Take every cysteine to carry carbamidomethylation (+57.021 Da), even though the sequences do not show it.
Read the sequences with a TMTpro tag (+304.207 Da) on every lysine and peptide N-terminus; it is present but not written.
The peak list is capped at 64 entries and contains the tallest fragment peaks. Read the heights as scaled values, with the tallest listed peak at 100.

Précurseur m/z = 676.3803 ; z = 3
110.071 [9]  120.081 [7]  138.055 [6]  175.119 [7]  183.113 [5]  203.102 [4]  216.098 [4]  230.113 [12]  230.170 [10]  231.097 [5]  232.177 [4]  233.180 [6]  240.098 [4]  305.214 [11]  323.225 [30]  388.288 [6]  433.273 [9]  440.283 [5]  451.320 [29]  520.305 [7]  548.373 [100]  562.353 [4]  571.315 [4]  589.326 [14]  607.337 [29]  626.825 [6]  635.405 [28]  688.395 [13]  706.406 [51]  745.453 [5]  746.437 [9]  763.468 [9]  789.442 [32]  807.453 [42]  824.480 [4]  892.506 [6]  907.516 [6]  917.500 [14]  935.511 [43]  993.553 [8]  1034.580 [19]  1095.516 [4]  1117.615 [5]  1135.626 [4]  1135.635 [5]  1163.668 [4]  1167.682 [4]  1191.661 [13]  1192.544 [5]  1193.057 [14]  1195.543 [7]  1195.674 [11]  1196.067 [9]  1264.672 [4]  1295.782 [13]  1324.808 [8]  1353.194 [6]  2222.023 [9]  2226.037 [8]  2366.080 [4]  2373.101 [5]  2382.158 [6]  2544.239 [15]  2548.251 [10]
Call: QSSVTQVTEQSPK (confidence 99%)
Error: -0.1 ppm | Share of listed intensity explained: 65% | Bond coverage: 12 of 12 | Precursor neutral mass: 2026.119 Da
Marked peaks: 451.32 y1; 548.37 y2; 635.41 y3; 763.47 y4; 892.51 y5; 993.55 y6; 433.27 b1; 520.31 b2; 607.34 b3; 706.41 b4; 807.45 b5; 935.51 b6; 1034.58 b7; 1135.63 b8; 1264.67 b9; 745.45 y4-H2O; 746.44 y4-NH3; 589.33 b3-H2O; 688.40 b4-H2O; 789.44 b5-H2O; 917.50 b6-H2O; 1117.62 b8-H2O; 907.52 a6; 203.10 int TE-CO; 216.10 int QS; 230.11 int TQ; 231.10 int TE; 305.21 intact tag

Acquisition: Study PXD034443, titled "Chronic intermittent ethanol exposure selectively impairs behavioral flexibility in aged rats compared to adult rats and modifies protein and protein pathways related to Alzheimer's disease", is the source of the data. The sample derives from Rattus norvegicus. The sample: material: hippocampus; time: aged (70 weeks old at start); tmt mix: ethanol gavage and water gavage rats; fraction: 23. Protease: trypsin. Spectrometer: Q Exactive HF.